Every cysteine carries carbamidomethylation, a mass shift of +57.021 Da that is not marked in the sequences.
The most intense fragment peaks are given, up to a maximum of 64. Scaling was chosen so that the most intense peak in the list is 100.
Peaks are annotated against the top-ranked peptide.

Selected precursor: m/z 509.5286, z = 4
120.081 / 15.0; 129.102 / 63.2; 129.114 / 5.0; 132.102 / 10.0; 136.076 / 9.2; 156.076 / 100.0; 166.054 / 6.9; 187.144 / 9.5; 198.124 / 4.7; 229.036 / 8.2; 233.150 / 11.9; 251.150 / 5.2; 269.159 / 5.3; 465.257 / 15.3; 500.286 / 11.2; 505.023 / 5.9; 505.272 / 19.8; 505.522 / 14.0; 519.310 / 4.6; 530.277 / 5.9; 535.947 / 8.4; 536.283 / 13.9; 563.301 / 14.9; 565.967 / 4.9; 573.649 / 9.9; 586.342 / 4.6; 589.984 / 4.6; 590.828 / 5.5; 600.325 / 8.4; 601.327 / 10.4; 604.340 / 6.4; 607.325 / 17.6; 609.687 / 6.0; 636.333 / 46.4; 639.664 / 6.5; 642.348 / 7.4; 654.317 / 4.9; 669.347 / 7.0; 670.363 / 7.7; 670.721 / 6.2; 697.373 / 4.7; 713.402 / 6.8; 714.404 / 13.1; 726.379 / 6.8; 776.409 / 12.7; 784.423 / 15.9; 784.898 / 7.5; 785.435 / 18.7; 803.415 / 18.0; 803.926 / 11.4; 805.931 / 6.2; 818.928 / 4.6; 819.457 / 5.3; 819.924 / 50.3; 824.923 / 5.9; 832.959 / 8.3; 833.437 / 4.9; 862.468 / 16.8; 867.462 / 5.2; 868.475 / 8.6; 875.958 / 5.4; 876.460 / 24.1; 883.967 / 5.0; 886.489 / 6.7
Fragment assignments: 129.11 imm. R | 156.08 y1 | 198.12 b2-H2O | 251.15 y2-H2O | 269.16 y2 | 465.26 y12+++ | 505.02 precursor-H2O++++ | 505.27 precursor-NH3++++ | 505.52 precursor-NH3++++ 13C | 535.95 y14+++ | 536.28 y14+++ 13C | 565.97 b15+++ | 573.65 y15+++ | 604.34 y10++ | 607.33 y16+++ | 636.33 y17+++ | 642.35 b6 | 697.37 y12++ | 803.42 y14++ | 883.97 b16++
Putative IDs:
1. KSTLPDADREREAILAIH, probability 99%
Modifications: none | Elemental formula: C87H147N27O29 | Theoretical neutral mass: 2034.0858 Da | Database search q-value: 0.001 | Organism: Homo sapiens

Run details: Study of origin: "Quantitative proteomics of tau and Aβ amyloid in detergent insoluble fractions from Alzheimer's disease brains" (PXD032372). Material from Homo sapiens was analysed. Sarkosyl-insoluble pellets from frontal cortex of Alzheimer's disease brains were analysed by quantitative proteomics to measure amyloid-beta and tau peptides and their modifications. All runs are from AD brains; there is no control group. Sample conditions: material: frontal cortex; clinical group: Alzheimer's disease. The proteins had been digested by Lys-N. Fragmentation was carried out by HCD, with Orbitrap Eclipse as the instrument.